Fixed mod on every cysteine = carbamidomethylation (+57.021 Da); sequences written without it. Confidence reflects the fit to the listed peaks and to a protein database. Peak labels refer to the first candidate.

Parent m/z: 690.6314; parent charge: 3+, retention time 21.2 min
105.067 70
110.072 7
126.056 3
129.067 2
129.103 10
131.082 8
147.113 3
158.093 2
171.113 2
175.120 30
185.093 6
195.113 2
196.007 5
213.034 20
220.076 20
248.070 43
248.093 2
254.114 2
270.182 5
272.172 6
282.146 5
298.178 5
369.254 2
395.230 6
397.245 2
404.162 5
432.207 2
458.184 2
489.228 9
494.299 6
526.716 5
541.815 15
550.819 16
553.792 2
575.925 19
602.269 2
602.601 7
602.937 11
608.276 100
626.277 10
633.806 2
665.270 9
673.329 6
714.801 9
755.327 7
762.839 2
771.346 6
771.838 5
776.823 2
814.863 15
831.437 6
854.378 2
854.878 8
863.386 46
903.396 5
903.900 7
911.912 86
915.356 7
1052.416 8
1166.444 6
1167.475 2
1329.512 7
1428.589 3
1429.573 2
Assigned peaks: y1 +R (175.12); y2 +P (272.17); y3 +C (432.21); y4 +G (489.23); y5 +H (626.28); y6 +E (755.33); y7 +C (915.36); y7²⁺ (458.18); y8 +H (1052.42); y8²⁺ (526.72); y9 +N (1166.44); y10 +Y (1329.51); y10²⁺ (665.27); y11 +V (1428.59); y11²⁺ (714.80); y12²⁺ +L (771.35); y13²⁺ +S (814.86); y14²⁺ +P (863.39); y14³⁺ (575.93); y15²⁺ +P (911.91); y15³⁺ (608.28); b2 +SC (248.07); y1-NH3 (158.09); y12-NH3²⁺ (762.84); y14-H2O²⁺ (854.38); y14-NH3²⁺ (854.88); y15-NH3²⁺ (903.40); a2 (220.08); internal PS (185.09); internal PP (195.11); internal PPS (282.15); internal PSL (298.18); internal PPSL (395.23); internal PSLV (397.25); internal PPSLV (494.30); imm. H (110.07); y15-NH3²⁺ iso1 (903.90)
Top hit: SCPPSLVYNHCEHGCPR 99%
Calculated monoisotopic mass: 2068.8666 Da
Precursor mass error: +2.8 ppm
Share of listed intensity explained: 70%
From protein: von Willebrand factor (VWF, P04275)
Location: 2202-2218
Taxon: Homo sapiens
Measured neutral mass: 2068.872 Da

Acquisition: The sample was taken from Homo sapiens. Recorded for this sample: strain: HUVEC; material: endothelial cell lysate immunoprecipitate; treatment: VEGF; time: 30 min; extract: control IP (mouse IgG); method: nanoLC-MS/MS Q Exactive, label-free DDA. Peptides were fragmented with HCD.